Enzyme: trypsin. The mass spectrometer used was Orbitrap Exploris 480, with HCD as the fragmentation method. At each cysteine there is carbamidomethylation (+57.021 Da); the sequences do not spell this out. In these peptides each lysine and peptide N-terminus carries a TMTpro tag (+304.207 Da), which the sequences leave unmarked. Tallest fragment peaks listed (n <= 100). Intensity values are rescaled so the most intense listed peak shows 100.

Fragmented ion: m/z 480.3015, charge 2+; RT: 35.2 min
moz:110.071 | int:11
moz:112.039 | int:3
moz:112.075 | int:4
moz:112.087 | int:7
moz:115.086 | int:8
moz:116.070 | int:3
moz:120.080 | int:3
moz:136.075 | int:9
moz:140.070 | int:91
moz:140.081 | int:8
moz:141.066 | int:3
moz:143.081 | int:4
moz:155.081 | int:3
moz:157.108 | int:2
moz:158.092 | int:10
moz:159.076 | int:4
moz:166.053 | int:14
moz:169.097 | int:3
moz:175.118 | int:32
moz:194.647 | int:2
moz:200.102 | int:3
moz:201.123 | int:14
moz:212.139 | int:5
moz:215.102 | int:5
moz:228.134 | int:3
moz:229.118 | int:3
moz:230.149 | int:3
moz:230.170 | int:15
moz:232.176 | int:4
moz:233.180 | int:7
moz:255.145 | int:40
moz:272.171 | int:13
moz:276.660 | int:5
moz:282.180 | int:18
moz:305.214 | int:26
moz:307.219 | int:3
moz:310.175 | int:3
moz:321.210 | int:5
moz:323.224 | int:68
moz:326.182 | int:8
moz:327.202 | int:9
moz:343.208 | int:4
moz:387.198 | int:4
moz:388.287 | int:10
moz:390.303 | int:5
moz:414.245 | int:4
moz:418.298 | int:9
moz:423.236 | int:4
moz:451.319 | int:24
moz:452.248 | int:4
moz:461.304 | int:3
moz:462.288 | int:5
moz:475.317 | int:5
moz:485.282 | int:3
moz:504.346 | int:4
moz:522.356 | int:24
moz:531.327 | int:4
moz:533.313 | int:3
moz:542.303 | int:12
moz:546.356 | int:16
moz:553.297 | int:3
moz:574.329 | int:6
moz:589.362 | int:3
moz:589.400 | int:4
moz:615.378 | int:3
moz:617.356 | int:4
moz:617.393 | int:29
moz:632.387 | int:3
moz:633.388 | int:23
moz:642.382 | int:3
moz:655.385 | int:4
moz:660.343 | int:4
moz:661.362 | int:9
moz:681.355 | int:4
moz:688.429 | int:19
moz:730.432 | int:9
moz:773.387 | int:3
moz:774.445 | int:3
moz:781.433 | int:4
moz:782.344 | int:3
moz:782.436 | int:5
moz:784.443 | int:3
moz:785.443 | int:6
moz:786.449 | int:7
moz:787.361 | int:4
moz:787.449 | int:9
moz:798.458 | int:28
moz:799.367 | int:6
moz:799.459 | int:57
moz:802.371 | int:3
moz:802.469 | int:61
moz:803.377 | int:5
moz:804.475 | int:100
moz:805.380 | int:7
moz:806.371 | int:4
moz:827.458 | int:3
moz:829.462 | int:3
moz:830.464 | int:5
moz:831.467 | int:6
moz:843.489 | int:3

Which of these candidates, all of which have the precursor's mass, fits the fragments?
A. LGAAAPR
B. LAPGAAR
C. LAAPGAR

A

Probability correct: 99%
Explained peaks: 175.118 (y1), 272.171 (y2), 343.208 (y3), 414.245 (y4), 485.282 (y5), 542.303 (y6), 418.298 (b1), 475.317 (b2), 546.356 (b3), 617.393 (b4), 688.429 (b5), 157.108 (y1-H2O), 158.092 (y1-NH3), 255.145 (y2-NH3), 326.182 (y3-NH3), 390.303 (a1), 589.400 (a4), 112.087 (imm. R-NH3), 305.214 (intact tag)